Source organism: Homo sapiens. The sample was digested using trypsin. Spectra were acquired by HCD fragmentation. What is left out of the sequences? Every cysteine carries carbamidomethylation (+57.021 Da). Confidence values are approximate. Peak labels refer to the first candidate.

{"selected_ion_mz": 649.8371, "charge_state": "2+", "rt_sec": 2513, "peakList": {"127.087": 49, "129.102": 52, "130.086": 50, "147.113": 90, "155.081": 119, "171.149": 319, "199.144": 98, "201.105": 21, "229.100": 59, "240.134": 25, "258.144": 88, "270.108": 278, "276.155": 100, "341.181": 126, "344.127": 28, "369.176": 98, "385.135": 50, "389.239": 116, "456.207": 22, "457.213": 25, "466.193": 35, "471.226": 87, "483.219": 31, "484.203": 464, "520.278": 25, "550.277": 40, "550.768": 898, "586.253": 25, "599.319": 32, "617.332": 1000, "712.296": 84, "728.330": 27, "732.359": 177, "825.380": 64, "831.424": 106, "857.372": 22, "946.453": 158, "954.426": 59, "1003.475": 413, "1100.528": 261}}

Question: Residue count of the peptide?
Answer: It contains 12 residues.

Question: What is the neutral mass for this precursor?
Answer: 1297.660 Da, from (m/z − 1.00728) × 2.

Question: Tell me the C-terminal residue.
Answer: K, that is, lysine.

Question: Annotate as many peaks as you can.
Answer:
m/z 147.113: y1 +K
m/z 276.155: y2 +E
m/z 389.239: y3 +L
m/z 520.278: y4 +M
m/z 617.332: y5 +P
m/z 732.359: y6 +D
m/z 831.424: y7 +V
m/z 946.453: y8 +N(+0.98)
m/z 1003.475: y9 +G
m/z 1100.528: y10 +P
m/z 550.768: y10^2
m/z 199.144: b2 +VV
m/z 129.102: y1-H2O
m/z 130.086: y1-NH3
m/z 258.144: y2-H2O
m/z 599.319: y5-H2O
m/z 171.149: a2
m/z 127.087: PG-CO internal
m/z 155.081: PG internal
m/z 201.105: PM-CO internal
m/z 229.100: PM internal
m/z 270.108: PGN(+0.98) internal
m/z 344.127: DPM internal
m/z 369.176: VPGN(+0.98) internal
m/z 457.213: DPML internal
m/z 471.226: PMLE internal
m/z 484.203: PGN(+0.98)VD internal

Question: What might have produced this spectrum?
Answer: VVPGN(+0.98)VDPMLEK (0.99)